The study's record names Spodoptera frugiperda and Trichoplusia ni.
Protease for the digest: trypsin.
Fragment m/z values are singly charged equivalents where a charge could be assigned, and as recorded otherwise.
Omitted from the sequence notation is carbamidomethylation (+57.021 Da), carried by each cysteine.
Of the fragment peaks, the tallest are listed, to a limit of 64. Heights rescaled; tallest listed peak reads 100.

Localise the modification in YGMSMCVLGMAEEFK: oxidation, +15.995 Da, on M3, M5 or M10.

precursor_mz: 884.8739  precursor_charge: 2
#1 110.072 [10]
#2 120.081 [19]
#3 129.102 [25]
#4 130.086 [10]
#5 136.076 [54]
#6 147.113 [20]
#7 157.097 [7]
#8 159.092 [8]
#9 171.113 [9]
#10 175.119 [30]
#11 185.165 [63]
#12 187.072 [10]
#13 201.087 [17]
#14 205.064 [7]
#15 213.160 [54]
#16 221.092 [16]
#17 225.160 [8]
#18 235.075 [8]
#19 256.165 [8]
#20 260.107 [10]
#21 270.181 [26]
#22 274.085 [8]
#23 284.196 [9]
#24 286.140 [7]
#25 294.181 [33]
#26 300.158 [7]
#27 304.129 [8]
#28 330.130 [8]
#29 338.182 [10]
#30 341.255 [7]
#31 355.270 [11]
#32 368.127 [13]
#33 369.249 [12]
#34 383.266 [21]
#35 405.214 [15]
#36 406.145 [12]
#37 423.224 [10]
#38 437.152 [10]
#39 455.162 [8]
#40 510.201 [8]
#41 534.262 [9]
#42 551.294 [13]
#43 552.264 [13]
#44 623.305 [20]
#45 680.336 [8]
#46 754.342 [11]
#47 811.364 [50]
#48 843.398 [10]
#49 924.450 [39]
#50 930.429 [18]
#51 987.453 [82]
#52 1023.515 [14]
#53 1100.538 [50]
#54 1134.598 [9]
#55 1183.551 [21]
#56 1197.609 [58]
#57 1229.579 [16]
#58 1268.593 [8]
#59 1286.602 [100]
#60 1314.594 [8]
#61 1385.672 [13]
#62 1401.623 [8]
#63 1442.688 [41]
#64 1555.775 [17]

Compatible with b(3) at 368.127, y(11) at 1314.594 and y(12) at 1401.623: M3. Not compatible: M5. There is a fit between y(7) at 811.364, y(8) at 924.450 and y(10) at 1183.551 and M3, and none between y(7) at 811.364, y(8) at 924.450 and y(10) at 1183.551 and M10. With the modification at M3, the peptide reads YGM[Oxidation]SMCVLGMAEEFK.

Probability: 0.99
Annotation:
120.081: Imm-F
129.102: y(1)-H2O
130.086: y(1)-NH3
136.076: Imm-Y
147.113: y(1)
221.092: b(2)
260.107: int GMA
270.181: int VLG
294.181: y(2)
304.129: b(3)-CH4SO
330.130: int AEE
368.127: b(3)
405.214: y(3)-H2O
423.224: y(3)
437.152: b(4)-H2O
455.162: b(4)
534.262: y(4)-H2O
552.264: y(4)
623.305: y(5)
754.342: y(6)
811.364: y(7)
924.450: y(8)
1023.515: y(9)
1183.551: y(10)
1314.594: y(11)
1401.623: y(12)